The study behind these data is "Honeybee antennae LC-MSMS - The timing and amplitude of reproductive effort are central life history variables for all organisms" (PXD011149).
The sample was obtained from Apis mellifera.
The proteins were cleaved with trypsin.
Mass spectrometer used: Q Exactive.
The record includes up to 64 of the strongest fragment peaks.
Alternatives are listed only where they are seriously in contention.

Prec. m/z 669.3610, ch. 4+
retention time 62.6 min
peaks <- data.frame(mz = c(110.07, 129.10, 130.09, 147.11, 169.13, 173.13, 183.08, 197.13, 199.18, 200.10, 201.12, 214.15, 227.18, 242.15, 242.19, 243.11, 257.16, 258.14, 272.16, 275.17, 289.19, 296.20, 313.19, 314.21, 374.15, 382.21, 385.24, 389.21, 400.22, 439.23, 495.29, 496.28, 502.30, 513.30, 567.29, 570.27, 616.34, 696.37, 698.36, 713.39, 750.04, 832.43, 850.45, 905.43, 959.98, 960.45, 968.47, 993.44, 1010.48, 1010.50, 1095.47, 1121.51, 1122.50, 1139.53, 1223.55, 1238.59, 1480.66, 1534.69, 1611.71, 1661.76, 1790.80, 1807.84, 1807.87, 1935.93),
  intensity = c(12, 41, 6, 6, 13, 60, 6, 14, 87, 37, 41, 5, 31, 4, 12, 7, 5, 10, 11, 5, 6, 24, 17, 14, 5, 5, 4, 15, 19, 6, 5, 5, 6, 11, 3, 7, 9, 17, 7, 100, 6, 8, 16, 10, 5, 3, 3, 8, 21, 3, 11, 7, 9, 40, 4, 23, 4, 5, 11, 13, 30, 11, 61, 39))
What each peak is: y1 +K at 147.11 | y2 +Q at 275.17 | y3 +N at 389.21 | y4 +L at 502.30 | y5 +N at 616.34 | y6 +P at 713.39 | y7 +H at 850.45 | y8 +C[Carbamidomethyl] at 1010.48 | y9 +E at 1139.53 | y10 +V at 1238.59 | y15 at 1807.87 | y16 +K at 1935.93 | y16++ at 968.47 | y19+++ +AQI at 750.04 | b2 +IL at 227.18 | b3 +S at 314.21 | y1-H2O at 129.10 | y1-NH3 at 130.09 | y2-H2O at 257.16 | y2-NH3 at 258.14 | y6-NH3 at 696.37 | y8-NH3 at 993.44 | y9-H2O at 1121.51 | y9-NH3 at 1122.50 | y16-NH3++ at 959.98 | b3-H2O at 296.20 | a2 at 199.18 | int(PV-CO) at 169.13 | int(LS-CO) at 173.13 | int(PV) at 197.13 | int(AQ) at 200.10 | int(LS) at 201.12 | int(QI-CO) at 214.15 | int(QI) at 242.15 | int(IK) at 242.19 | int(NQ) at 243.11 | int(SIA) at 272.16 | int(IAQ) at 313.19 | int(MNQ) at 374.15 | int(LSIA) at 385.24 | int(SIAQ) at 400.22 | int(PNLN) at 439.23 | int(PNLNQ) at 567.29 | H immonium at 110.07
Matches:
1. ILSIAQIKPVMNQVEC[Carbamidomethyl]HPNLNQK (prob. 99%)
Formula: C116H196N34O34S2
Precursor error: +2.0 ppm
Cleavages seen: 15 of 22
Protein: tRNA (guanine(26)-N(2))-dimethyltransferase (LOC552018, A0A7M7GNJ2)
Species: Apis mellifera
Measured neutral mass: 2673.415 Da
Residues the ladder does not order: A5-I7, P9-Q13